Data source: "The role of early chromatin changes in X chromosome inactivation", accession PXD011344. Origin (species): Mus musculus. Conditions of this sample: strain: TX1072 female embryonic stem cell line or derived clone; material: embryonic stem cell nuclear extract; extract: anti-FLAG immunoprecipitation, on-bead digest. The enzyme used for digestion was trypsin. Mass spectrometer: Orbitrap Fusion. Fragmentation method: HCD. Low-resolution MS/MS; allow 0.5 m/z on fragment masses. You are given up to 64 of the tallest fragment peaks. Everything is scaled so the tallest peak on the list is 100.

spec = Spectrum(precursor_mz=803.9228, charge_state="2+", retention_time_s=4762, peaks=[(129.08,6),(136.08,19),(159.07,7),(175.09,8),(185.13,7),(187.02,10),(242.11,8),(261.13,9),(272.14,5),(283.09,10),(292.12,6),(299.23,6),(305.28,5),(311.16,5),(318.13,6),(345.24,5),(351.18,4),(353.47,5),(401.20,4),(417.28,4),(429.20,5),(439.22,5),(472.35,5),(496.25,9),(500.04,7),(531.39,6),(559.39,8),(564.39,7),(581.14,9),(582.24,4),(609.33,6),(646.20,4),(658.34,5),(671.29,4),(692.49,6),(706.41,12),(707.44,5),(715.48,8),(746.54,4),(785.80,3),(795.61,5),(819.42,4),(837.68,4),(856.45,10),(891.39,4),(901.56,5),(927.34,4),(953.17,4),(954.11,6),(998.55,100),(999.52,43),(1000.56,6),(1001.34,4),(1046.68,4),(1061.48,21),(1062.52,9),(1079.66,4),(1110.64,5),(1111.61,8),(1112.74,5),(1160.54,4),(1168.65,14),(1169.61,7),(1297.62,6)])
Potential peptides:
#1 FYQGLPWGVSSLPR, probability 99%
Molecular formula: C77H111N19O19 | Monoisotopic mass: 1605.8304 Da | Source protein: APC membrane recruitment protein 1 (Amer1, Q7TS75) | Position in protein: 862-875 | Organism: Mus musculus | Neutral mass: 1605.831 Da | Residues the ladder does not order: F1-Y2, S11-L12
Marked peaks: y1 = 175.09 | y2 = 272.14 | y4 = 472.35 | y5 = 559.39 | y6 = 658.34 | y7 = 715.48 | y8 = 901.56 | y9 = 998.55 | y10 = 1111.61 | y11 = 1168.65 | b2 = 311.16 | b3 = 439.22 | b4 = 496.25 | b5 = 609.33 | b6 = 706.41 | a2 = 283.09 | immonium Y = 136.08 | immonium W = 159.07 | b6 iso1 = 707.44 | y9 iso1 = 999.52 | y10 iso1 = 1112.74 | y11 iso1 = 1169.61